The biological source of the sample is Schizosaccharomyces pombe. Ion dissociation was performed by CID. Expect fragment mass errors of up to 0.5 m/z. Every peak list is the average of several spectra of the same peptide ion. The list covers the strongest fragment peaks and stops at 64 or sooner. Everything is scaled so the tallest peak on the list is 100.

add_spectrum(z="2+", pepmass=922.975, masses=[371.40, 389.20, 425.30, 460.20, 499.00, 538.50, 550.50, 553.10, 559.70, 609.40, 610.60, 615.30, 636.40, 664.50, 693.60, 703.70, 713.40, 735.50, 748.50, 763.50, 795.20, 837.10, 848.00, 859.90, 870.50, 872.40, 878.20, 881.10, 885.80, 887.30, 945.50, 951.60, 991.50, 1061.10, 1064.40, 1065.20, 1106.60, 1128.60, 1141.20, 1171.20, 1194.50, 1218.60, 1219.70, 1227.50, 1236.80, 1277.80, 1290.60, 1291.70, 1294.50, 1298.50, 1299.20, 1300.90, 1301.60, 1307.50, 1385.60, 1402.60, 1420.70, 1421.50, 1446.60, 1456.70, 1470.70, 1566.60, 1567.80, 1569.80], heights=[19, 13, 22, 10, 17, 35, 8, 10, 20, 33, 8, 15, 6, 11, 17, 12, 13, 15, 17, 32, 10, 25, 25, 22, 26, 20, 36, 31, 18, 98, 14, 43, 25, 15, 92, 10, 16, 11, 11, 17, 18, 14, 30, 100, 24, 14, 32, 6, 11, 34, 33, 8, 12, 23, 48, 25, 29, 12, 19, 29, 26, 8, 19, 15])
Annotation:
m/z 389.20: b(3)
m/z 425.30: y(3)
m/z 460.20: b(4)
m/z 538.50: y(4)
m/z 609.40: y(5)
m/z 610.60: y(5) M+1
m/z 693.60: y(12)++
m/z 763.50: b(7)-H2O
m/z 951.60: y(8)
m/z 991.50: b(9)-H2O
m/z 1064.40: y(9)
m/z 1218.60: b(11)-H2O
m/z 1227.50: y(10)
m/z 1290.60: b(12)-NH3
m/z 1291.70: b(12)-NH3 M+1
m/z 1298.50: y(11)
m/z 1307.50: b(12)
m/z 1385.60: y(12)
m/z 1402.60: b(13)-H2O
m/z 1420.70: b(13)
m/z 1421.50: b(13) M+1
m/z 1456.70: y(13)
m/z 1566.60: b(14)-NH3
m/z 1569.80: y(14)
Candidate sequences:
1. QFIASAYIDQVALYDK, 0.99
Mods: none | Share of listed intensity explained: 47% | Taxon: Schizosaccharomyces pombe | Order not fixed by the main ion series: Q1-F2, D9-V11, Y14-K16